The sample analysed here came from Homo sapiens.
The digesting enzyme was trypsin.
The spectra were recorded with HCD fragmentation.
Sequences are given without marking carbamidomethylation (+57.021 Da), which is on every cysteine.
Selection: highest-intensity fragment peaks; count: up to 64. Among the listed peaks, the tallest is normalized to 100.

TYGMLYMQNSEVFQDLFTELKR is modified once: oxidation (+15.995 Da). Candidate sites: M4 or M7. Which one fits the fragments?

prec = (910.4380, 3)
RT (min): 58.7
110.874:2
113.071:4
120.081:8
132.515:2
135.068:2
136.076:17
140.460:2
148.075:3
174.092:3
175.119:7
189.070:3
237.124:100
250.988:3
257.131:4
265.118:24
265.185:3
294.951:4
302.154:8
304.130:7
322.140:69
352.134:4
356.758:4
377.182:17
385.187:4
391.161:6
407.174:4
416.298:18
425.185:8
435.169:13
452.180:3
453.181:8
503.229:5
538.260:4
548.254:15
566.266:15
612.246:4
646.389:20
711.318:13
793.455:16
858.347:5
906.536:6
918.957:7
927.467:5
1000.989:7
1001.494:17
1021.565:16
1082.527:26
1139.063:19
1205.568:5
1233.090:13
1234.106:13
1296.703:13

The modification must be on M7, not on M4, to fit b5 at 566.266, y17^2+ at 1082.527 and y18^2+ at 1139.063. Position of the modification: M7. Written out: TYGMLYM[+15.9949]QNSEVFQDLFTELKR.

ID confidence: 99%
Fragment ions: a2 237.124, b3 322.140, y17^2+ 1082.527, b2 265.118, y5 646.389, y18^2+ 1139.063, y3 416.298, imm. Y 136.076, y8 1021.565, y6 793.455, b5-18 548.254, b5 566.266, y10 1296.703, b6-18 711.318, y20^2+ 1233.090, b4-18 435.169, imm. F 120.081, b4 453.181, int(GML) 302.154, a4 425.185, y1 175.119, y15-17^2+ 918.957, y16^2+ 1000.989, b3-18 304.130, y7 906.536, int(FQD) 391.161, b7-18 858.347, y15^2+ 927.467, int(YGM) 352.134, int(GM) 189.070